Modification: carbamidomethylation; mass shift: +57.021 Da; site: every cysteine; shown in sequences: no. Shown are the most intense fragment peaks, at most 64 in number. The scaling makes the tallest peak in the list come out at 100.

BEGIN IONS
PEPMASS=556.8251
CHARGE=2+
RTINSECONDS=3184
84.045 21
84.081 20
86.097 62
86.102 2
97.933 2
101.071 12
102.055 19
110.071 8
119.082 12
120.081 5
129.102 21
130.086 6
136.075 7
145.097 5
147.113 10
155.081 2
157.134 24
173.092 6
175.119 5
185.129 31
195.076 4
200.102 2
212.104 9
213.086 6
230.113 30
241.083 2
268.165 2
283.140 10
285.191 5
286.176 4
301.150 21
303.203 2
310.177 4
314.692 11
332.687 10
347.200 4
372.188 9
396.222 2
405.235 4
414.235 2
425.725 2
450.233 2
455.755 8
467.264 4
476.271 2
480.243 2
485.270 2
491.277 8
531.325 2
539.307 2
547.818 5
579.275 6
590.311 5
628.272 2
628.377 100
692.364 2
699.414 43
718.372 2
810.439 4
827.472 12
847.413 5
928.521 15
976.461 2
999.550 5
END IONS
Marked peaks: y6 = 628.377, L/I immonium = 86.097, y7 = 699.414, b2 = 185.129, int. TQ = 230.113, a2 = 157.134, Q-NH3 immonium = 84.045, int. ATQ = 301.150, y9 = 928.521, y8 = 827.472, Q immonium = 101.071, y6++ = 314.692, int. ATQ-H2O = 283.140, int. TQ-H2O = 212.104, int. ATQA = 372.188, y9-H2O++ = 455.755, y10-H2O++ = 491.277, int. AT = 173.092, y1 = 175.119, y10 = 999.550, int. AT-CO = 145.097, precursor-H2O++ = 547.818, b3 = 286.176, y3 = 347.200, y8-H2O++ = 405.235, y8-NH3 = 810.439, b5-H2O = 467.264, y5 = 531.325, b4-H2O = 396.222, b5 = 485.270, int. AT-H2O = 155.081, int. QA = 200.102, b3-H2O = 268.165, b4 = 414.235
Peptide matches:
1) IATQAPALATR	99%
Modifications: none | Precursor mass error: +0.6 ppm | Matched intensity: 73% | Backbone bonds with an ion: 8 of 10 | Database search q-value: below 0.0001 | Source protein: ATP synthase subunit (NEMVEDRAFT_v1g186925, A7S8G1) | Location: 12-22 | Organism: Nematostella vectensis | Residues whose order the peaks leave open: A7-L8, A9-T10

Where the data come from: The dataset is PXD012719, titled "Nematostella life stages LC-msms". Source species: Nematostella vectensis. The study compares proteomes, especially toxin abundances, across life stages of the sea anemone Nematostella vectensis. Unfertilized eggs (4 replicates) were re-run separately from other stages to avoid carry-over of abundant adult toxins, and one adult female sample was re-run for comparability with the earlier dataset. The protease used was trypsin. Acquired on Q Exactive with HCD.